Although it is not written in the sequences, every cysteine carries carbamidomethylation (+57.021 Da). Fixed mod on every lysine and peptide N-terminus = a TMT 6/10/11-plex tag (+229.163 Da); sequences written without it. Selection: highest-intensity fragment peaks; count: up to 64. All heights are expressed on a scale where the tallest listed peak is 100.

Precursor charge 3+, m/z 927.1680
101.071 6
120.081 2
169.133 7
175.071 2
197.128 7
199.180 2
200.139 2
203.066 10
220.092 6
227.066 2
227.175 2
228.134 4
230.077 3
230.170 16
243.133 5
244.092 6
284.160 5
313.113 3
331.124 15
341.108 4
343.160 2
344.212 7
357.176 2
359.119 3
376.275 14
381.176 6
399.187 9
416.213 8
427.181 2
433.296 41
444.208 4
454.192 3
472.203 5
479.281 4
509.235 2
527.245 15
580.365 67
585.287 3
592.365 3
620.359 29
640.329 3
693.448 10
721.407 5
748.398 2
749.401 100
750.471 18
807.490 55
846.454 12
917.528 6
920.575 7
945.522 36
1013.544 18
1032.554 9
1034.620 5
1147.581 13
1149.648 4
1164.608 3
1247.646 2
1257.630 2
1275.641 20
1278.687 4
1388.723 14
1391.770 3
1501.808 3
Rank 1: NYIEPVSDQIIEDNLGGIFGK
Confidence in the match: near certain
PTMs: only the fixed ones; Formula: C120[13C]8H201N27[15N]2O39; Precursor error: -0.9 ppm; Matched intensity: 92%; Bonds covered: 19 of 20; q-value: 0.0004; Measured neutral mass: 2778.482 Da; Stretches of unproven order: Y2-I3
Fragment ions:
749.401  b4
580.365  y3
807.490  y6
433.296  y2
945.522  b6
620.359  b3
1275.641  b9
750.471  y5
230.170  whole tag
527.245  internal PVSDQ
331.124  internal SDQ
1388.723  b10
376.275  y1
1147.581  b8
846.454  b5
693.448  y4
203.066  internal SD
1032.554  b7
399.187  internal PVSD
344.212  b1
920.575  y7
169.133  internal PV-CO
197.128  internal PV
917.528  a6
244.092  internal DQ
101.071  Q immonium
472.203  internal IEDN
721.407  a4
243.133  internal IE
1034.620  y8
284.160  internal PVS
1278.687  y10
1149.648  y9
341.108  internal EDN-H2O
444.208  internal SDQI
228.134  internal NL
479.281  a2
592.365  a3
640.329  internal PVSDQI
359.119  internal EDN
1391.770  y11
230.077  internal DN
1501.808  b11
313.113  internal SDQ-H2O
343.160  internal DNL
199.180  internal II-CO
1247.646  a9
200.139  internal NL-CO
227.175  internal II
1257.630  b9-H2O
175.071  internal SD-CO
120.081  F immonium
357.176  internal DQI

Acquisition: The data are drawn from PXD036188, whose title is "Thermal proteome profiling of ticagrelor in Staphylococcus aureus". The sample material stems from Staphylococcus aureus. Recorded for this sample: tmt mix: ticagrelor doses and temperatures (2D thermal proteome profiling). The digesting enzyme was trypsin. The instrument used was Q Exactive.